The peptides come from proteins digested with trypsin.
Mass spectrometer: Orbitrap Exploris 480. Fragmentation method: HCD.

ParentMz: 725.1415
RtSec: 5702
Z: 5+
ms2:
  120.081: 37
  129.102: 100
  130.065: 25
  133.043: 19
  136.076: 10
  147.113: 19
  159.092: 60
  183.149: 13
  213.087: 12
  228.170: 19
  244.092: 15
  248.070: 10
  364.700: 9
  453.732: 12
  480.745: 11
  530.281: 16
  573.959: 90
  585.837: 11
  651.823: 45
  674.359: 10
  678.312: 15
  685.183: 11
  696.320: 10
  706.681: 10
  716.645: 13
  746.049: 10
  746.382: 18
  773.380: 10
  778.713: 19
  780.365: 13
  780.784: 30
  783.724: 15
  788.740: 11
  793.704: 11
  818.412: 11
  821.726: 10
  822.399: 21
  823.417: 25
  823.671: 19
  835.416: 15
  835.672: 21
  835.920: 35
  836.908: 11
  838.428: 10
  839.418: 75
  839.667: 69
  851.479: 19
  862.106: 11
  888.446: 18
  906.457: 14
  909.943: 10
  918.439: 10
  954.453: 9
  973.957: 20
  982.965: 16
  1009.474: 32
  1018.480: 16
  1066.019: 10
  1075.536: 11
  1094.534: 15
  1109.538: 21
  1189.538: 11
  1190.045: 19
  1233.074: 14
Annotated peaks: no ion series assigned
Putative peptide: not identified